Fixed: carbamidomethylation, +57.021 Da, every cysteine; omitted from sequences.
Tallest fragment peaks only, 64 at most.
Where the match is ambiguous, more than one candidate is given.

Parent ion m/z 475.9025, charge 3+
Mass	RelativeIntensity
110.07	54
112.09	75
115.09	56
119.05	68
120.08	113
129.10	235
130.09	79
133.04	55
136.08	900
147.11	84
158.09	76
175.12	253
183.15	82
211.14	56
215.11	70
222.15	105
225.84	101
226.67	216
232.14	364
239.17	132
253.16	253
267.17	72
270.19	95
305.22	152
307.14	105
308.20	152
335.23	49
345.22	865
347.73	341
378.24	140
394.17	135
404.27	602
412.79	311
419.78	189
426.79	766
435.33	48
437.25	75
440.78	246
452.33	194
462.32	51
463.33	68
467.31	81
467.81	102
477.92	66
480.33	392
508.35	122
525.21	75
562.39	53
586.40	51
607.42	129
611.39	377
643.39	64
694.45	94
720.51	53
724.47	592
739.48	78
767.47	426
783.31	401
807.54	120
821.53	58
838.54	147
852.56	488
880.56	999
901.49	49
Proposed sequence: LRPLYQ[Ammonia-loss]FMSCK
P(correct): 0.75
Competing matches: none
Marked peaks:
  112.09 imm(R-17)
  120.08 imm(F)
  129.10 y1-18
  130.09 y1-17
  133.04 imm(C(cam))
  136.08 imm(Y)
  147.11 y1
  175.12 b3-18^2
  253.16 b2-17
  270.19 b2
  307.14 y2
  394.17 y3
  452.33 a4
  480.33 b4
  525.21 y4
  643.39 b5
  783.31 y6
  901.49 b7

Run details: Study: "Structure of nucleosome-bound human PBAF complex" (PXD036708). Organism(s): Homo sapiens. Conditions of this sample: strain: Expi293F; material: purified recombinant PBAF complex bound to acetylated nucleosome; treatment: DSS cross-linking with ADP-BeF3. Peptides were generated by digestion with trypsin. MS/MS on Q Exactive, fragmentation by HCD.